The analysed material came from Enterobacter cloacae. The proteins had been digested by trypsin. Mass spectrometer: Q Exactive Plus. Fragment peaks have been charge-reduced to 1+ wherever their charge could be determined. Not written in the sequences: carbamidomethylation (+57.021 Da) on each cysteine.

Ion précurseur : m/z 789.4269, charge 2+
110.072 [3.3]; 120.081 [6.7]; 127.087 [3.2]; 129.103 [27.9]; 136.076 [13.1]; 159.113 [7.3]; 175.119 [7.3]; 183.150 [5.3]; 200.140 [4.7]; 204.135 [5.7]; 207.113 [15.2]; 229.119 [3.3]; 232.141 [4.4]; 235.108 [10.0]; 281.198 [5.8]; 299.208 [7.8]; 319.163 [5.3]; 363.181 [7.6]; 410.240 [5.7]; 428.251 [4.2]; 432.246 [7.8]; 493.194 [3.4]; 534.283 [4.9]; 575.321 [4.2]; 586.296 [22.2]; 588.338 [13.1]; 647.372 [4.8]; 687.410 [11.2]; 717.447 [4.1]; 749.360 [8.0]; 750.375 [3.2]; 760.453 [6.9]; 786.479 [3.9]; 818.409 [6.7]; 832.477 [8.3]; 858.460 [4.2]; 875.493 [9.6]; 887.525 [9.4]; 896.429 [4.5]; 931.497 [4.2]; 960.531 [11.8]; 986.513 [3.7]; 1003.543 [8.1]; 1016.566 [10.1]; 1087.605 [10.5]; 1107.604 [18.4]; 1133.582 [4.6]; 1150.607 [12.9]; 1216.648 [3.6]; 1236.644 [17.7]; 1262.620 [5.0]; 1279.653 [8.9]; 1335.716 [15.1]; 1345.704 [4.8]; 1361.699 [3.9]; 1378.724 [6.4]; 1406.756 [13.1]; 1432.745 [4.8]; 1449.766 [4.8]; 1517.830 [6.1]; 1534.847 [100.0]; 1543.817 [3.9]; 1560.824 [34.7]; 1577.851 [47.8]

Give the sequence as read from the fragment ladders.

The precursor, m/z 789.4269 with charge state 2+, has neutral mass 1576.839 Da.

Reading the y ions from the C-terminus, with water plus a proton (19.018) as the start:
y1 175.119: +156.101 = R
y2 232.141: +57.022 = G
y3 363.181: +131.040 = M
y4 534.283: +171.102 = K(+43.01)
y5 647.372: +113.089 = L/I
y6 760.453: +113.081 = L/I
y8 1003.543: +243.090 = a gap consistent with D + Q, or E + N, or G + W
y9 1150.607: +147.064 = F
y10 1279.653: +129.046 = E
y11 1378.724: +99.071 = V
y12 1449.766: +71.042 = A
Interval from the last y ion to the full peptide (MH+): 128.08 = K

b ions in order from the N-terminus, measured from a proton (1.007):
b2 200.140: +199.133 = a gap consistent with A + K
b3 299.208: +99.068 = V
b4 428.251: +129.043 = E
b5 575.321: +147.070 = F
b7 818.409: +243.088 = a gap consistent with D + Q, or E + N, or G + W
b8 931.497: +113.088 = L/I

Reading, N- to C-terminus: KAVEF<243.088>LLK(carb)MGR (unresolved stretches are given as masses). Each L may be isoleucine.

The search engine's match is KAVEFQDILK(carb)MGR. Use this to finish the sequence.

243.088 Da is QD, whose residues add up to 243.086.
Whole peptide: calculated 1576.840 Da, measured 1576.839.

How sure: good, 90%
Peaks accounted for: precursor 1577.851; y9 1150.607; y10 1279.653; y8 1003.543; b3 299.208; y3 363.181; y1 175.119; y6 760.453; b7 818.409; F immonium 120.081; y11 1378.724; b3-H2O 281.198; b4-H2O 410.240; y10-NH3 1262.620; y4 534.283; y12 1449.766; y5 647.372; y12-NH3 1432.745; b2 200.140; y9-NH3 1133.582; y2 232.141; y7-NH3 858.460; b8 931.497; b5 575.321; b4 428.251; y11-NH3 1361.699; y8-NH3 986.513